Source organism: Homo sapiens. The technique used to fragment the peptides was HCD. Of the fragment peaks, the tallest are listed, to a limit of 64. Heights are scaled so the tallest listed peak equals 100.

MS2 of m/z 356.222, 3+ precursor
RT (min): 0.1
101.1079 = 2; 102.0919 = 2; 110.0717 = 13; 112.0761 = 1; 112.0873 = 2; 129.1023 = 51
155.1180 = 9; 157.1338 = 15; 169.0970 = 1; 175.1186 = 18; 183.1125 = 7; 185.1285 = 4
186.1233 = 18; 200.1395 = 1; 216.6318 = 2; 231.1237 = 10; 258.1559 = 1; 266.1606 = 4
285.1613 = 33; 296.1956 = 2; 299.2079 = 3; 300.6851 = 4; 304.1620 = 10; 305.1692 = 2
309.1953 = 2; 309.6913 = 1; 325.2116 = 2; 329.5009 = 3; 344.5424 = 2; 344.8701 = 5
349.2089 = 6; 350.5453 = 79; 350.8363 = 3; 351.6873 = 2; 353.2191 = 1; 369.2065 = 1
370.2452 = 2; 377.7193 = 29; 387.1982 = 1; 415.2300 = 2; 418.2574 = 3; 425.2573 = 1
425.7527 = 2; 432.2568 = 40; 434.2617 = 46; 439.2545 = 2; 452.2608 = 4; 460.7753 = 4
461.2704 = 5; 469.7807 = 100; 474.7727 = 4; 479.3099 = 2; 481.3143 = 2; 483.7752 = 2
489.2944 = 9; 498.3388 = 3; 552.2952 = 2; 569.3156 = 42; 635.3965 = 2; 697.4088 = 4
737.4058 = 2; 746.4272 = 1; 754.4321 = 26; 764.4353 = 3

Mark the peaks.
175.12: y1, 304.16: y2, 432.26: y3, 216.63: y3^2, 569.32: y4, 285.16: y4^2, 697.41: y5, 349.21: y5^2, 754.43: y6, 377.72: y6^2, 434.26: y7^2, 469.78: y8^2, 200.14: b2, 370.25: b4, 498.34: b5, 635.40: b6, 415.23: y3-NH3, 737.41: y6-NH3, 369.21: y6-NH3^2, 425.26: y7-H2O^2, 425.75: y7-NH3^2, 460.78: y8-H2O^2, 461.27: y8-NH3^2, 183.11: b2-NH3, 296.20: b3-NH3, 353.22: b4-NH3, 481.31: b5-NH3, 309.20: b6-H2O^2, 309.69: b6-NH3^2, 101.11: a1, 350.55: prec-NH3^3, 157.13: internal AL-CO, 185.13: internal AL, 186.12: internal GK, 266.16: internal KH, 299.21: internal LGK, 110.07: imm. H, 112.09: imm. R-NH3

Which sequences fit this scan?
{"KALGKHKER": "very strong, 99%"}